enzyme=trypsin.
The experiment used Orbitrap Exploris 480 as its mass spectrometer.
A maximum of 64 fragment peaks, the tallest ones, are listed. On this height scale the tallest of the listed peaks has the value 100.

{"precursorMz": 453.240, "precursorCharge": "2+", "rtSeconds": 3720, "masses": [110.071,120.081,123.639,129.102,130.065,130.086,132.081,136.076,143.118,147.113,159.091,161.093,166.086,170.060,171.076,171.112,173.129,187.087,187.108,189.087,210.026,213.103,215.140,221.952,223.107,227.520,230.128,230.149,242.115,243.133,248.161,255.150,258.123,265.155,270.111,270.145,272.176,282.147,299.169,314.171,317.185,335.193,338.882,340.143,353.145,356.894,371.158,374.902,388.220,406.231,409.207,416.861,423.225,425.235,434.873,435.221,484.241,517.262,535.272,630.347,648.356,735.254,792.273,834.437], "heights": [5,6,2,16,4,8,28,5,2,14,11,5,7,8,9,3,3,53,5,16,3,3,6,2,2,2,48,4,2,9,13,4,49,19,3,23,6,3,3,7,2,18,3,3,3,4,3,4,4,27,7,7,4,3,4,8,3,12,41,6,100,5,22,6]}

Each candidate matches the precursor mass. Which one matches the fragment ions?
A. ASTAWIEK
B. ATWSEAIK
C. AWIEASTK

Choose C, AWIEASTK.

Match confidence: almost certain
Assignments:
ion	m/z
y1	147.113
y2	248.161
y3	335.193
y4	406.231
y5	535.272
y6	648.356
y7	834.437
b2	258.123
y1-H2O	129.102
y1-NH3	130.086
y2-H2O	230.149
y3-H2O	317.185
y4-H2O	388.220
y5-H2O	517.262
y6-H2O	630.347
y7-NH3^2	409.207
a2	230.128
internal-ST-CO	161.093
internal-ST-H2O	171.076
internal-ST	189.087
internal-IE-CO	215.140
internal-IE	243.133
internal-IEA	314.171
imm. W	159.091